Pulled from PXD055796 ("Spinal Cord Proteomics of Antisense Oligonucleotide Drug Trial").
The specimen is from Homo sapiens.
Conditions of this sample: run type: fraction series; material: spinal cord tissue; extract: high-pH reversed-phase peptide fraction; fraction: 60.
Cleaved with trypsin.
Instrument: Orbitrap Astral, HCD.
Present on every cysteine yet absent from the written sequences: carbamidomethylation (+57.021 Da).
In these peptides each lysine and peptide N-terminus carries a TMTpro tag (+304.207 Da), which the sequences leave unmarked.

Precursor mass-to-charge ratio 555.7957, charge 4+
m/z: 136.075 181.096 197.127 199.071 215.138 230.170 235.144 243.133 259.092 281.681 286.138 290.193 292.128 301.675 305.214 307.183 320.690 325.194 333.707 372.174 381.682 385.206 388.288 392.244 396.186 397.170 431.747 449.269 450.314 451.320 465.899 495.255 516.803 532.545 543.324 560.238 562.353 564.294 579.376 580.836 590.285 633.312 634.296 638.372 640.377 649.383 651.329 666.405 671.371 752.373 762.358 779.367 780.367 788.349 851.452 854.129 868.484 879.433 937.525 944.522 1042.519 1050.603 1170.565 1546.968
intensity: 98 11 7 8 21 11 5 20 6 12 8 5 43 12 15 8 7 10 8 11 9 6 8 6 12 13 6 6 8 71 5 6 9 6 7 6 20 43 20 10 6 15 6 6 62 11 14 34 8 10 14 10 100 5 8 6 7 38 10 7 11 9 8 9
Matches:
1. SGDSEVYQLGDVSQK (99%)
Modifications: only the fixed ones
Monoisotopic mass: 2219.1567 Da
Precursor error: -1.3 ppm
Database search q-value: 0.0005
Protein match: Single-stranded DNA-binding protein, mitochondrial (SSBP1, Q04837)
Position in protein: 67-81
Organism: Homo sapiens
Observed mass: 2219.154 Da
What each peak is: 451.320 y1; 579.376 y2; 290.193 y2++; 666.405 y3; 333.707 y3++; 937.525 y6; 1050.603 y7; 671.371 y9++; 392.244 b1; 449.269 b2; 564.294 b3; 651.329 b4; 780.367 b5; 879.433 b6; 1042.519 b7; 1170.565 b8; 562.353 y2-NH3; 281.681 y2-NH3++; 649.383 y3-NH3; 325.194 y3-NH3++; 431.747 y5-H2O++; 516.803 y7-H2O++; 580.836 y8-H2O++; 633.312 b4-H2O; 762.358 b5-H2O; 752.373 a5; 286.138 internal-LGD; 292.128 internal-YQ; 385.206 internal-LGDV; 136.075 immonium Y; 305.214 tag ion